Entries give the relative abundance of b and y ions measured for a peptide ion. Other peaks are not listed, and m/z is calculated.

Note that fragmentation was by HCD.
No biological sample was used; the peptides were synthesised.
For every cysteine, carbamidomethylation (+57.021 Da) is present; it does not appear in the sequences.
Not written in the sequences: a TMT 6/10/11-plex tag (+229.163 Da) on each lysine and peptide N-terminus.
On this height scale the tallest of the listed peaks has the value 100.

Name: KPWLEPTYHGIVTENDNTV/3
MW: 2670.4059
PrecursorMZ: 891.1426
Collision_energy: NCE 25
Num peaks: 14
219.134 7 y2
492.326 4 b4++
556.847 11 b5++
587.428 4 b1
737.429 7 b8++
805.958 18 b9++
834.469 11 b10++
891.011 100 b11++
940.545 25 b12++
991.069 4 b13++
1055.590 7 b14++
1112.612 7 b15++
1170.125 7 b16++
1227.147 7 b17++

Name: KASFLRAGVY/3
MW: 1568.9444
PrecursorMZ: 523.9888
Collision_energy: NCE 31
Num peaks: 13
182.081 100 y1
281.150 21 y2
294.218 48 b1++
329.736 31 b2++
373.252 38 b3++
446.786 31 b4++
503.328 31 b5++
645.408 21 b8++
678.393 28 y6
694.943 24 b9++
825.462 28 y7
912.494 45 y8
983.531 55 y9

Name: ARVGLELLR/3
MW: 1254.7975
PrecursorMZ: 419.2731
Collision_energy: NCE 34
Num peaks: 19
175.119 66 y1
229.158 22 b2++
288.203 12 y2
301.207 5 b1
307.203 5 b4++
322.211 1 y5++
363.745 7 b5++
400.255 3 y7++
401.287 35 y3
428.266 100 b6++
478.306 2 y8++
484.808 63 b7++
530.330 39 y4
541.350 28 b8++
643.414 9 y5
700.435 15 y6
799.504 6 y7
855.525 5 b6
968.609 4 b7

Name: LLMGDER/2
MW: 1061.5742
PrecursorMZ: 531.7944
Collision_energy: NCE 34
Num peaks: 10
175.119 18 y1
304.162 100 y2
343.254 11 b1
456.338 12 b2
587.379 7 b3
607.250 2 y5
644.400 4 b4
720.334 6 y6
759.427 77 b5
888.470 6 b6

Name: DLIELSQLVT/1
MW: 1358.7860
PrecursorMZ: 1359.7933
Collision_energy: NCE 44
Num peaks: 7
345.197 100 b1
458.281 65 b2
571.365 36 b3
700.408 42 b4
813.492 10 b5
900.524 3 b6
1028.583 1 b7

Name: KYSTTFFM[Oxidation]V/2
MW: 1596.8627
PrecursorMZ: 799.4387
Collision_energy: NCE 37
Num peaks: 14
265.122 17 y2
412.190 5 y3
469.789 20 b4++
520.313 86 b5++
587.428 12 b1
593.847 100 b6++
667.381 60 b7++
740.899 6 b8++
750.491 5 b2
837.523 5 b3
938.571 8 b4
1039.619 14 b5
1186.687 11 b6
1333.756 5 b7

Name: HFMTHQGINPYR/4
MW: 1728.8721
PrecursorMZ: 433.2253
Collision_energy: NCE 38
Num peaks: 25
175.119 64 y1
184.118 13 b1++
218.121 26 y3++
257.652 8 b2++
295.153 5 b5+++
323.173 3 b3++
328.839 4 y8+++
337.839 16 b6+++
338.182 45 y2
356.846 14 b7+++
367.229 74 b1
373.696 5 b4++
435.235 100 y3
442.226 27 b5++
492.754 6 y8++
506.255 22 b6++
514.298 35 b2
534.766 35 b7++
549.278 34 y4
645.338 31 b3
662.362 7 y5
719.383 13 y6
746.386 44 b4
847.442 4 y7
883.445 7 b5

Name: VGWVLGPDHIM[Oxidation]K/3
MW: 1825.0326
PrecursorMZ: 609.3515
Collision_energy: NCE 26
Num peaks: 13
376.276 11 y1
387.231 67 y4++
493.271 33 y6++
521.781 33 y7++
523.311 56 y2
578.323 11 y8++
595.830 100 b9++
636.395 44 y3
652.372 33 b10++
671.408 33 b4
784.492 33 b5
841.513 44 b6
1053.593 22 b8

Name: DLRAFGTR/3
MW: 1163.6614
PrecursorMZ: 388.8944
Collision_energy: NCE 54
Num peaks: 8
175.119 50 y1
276.167 4 y2
307.695 9 b3++
333.188 13 y3
345.197 100 b1
458.281 12 b2
480.257 7 y4
551.294 11 y5